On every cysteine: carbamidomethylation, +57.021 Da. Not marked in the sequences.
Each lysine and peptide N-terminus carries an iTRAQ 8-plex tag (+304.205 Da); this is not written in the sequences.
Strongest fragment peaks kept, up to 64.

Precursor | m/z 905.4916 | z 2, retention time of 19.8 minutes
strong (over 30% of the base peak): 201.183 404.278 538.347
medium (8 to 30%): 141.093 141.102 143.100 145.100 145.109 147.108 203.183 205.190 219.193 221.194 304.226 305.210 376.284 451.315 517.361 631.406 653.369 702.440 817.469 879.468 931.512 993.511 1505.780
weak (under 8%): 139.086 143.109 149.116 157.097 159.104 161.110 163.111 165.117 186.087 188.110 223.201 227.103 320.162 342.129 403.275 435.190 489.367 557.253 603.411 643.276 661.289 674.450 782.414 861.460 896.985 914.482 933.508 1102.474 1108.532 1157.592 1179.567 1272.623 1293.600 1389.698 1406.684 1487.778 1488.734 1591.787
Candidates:
#1 VINADNPEDSK, 0.99
Modified residues: only the fixed ones; Chemical formula: C63[13C]14H128N20[15N]2O27; Calculated monoisotopic mass: 1808.9730 Da; Share of listed intensity explained: 54%; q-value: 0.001; Protein: ATP synthase subunit beta (atpD, B0JFM7)
Fragment annotation:
186.087: int NA
227.103: int PE
305.210: intact tag
342.129: int PED
376.284: a1
404.278: b1
451.315: y1
489.367: a2
517.361: b2
538.347: y2
603.411: a3
631.406: b3
653.369: y3
674.450: a4
702.440: b4
782.414: y4
817.469: b5
861.460: y5-H2O
879.468: y5
896.985: precursor-NH3 2+
914.482: b6-NH3
931.512: b6
993.511: y6
1108.532: y7
1157.592: b8
1179.567: y8
1272.623: b9
1293.600: y9
1406.684: y10

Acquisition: Sample from Microcystis aeruginosa. The peptides result from digestion with trypsin. Tandem mass spectra were obtained on Q Exactive HF by means of HCD fragmentation.